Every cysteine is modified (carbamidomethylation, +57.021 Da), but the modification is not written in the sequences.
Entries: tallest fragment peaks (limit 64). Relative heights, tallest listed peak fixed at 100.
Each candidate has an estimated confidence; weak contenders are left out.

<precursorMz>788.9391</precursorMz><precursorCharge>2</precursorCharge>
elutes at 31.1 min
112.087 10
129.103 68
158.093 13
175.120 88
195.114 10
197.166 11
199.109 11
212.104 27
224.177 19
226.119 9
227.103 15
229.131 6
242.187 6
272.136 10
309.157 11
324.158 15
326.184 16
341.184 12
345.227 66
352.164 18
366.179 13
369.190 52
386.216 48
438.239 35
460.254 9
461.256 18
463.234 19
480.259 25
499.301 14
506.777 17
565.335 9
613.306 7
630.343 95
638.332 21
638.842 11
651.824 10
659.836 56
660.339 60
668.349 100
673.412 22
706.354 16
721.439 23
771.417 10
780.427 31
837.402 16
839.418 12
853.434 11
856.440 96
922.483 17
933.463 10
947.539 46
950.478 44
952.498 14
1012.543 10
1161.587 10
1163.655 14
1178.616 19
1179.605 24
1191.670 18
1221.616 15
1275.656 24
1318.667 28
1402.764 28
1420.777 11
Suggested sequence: KIPPERPEMLPNR
How sure: 0.99
Modifications: none | Elemental formula: C69H117N21O19S | Precursor mass error: +5.1 ppm | Bond coverage: 7 of 12 | From protein: SH3 domain-containing kinase-binding protein 1 (SH3KBP1, Q96B97) | Protein positions: 363-375 | Residues the ladder does not order: K1-I2, P3-E5, P7-E8, P11-N12
Ion assignments:
112.087 10 (R-NH3 immonium)
129.103 68 (unknown)
158.093 13 (y1-NH3+)
175.120 88 (y1+)
195.114 10 (int PP)
197.166 11 (unknown)
199.109 11 (int PE-CO)
212.104 27 (int PN)
224.177 19 (b2-H2O+)
226.119 9 (unknown)
227.103 15 (int PE)
229.131 6 (unknown)
242.187 6 (b2+)
272.136 10 (y2-NH3+)
309.157 11 (unknown)
324.158 15 (int PPE)
326.184 16 (unknown)
341.184 12 (unknown)
345.227 66 (unknown)
352.164 18 (unknown)
366.179 13 (unknown)
369.190 52 (y3-NH3+)
386.216 48 (y3+)
438.239 35 (unknown)
460.254 9 (unknown)
461.256 18 (unknown)
463.234 19 (unknown)
480.259 25 (int PPER)
499.301 14 (y4+)
506.777 17 (y8++)
565.335 9 (b5+)
613.306 7 (unknown)
630.343 95 (y5+)
638.332 21 (unknown)
638.842 11 (unknown)
651.824 10 (unknown)
659.836 56 (y11-NH3++)
660.339 60 (y11-NH3++ M+1)
668.349 100 (y11++)
673.412 22 (unknown)
706.354 16 (int PPERPE)
721.439 23 (b6+)
771.417 10 (unknown)
780.427 31 (p-NH3++)
837.402 16 (unknown)
839.418 12 (y7-NH3+)
853.434 11 (unknown)
856.440 96 (y7+)
922.483 17 (unknown)
933.463 10 (unknown)
947.539 46 (b8+)
950.478 44 (unknown)
952.498 14 (unknown)
1012.543 10 (y8+)
1161.587 10 (unknown)
1163.655 14 (unknown)
1178.616 19 (unknown)
1179.605 24 (unknown)
1191.670 18 (b10+)
1221.616 15 (y10-NH3+)
1275.656 24 (unknown)
1318.667 28 (y11-NH3+)
1402.764 28 (b12+)
1420.777 11 (unknown)

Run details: The sample was taken from Homo sapiens. Cleaved with trypsin. Fragmentation | HCD.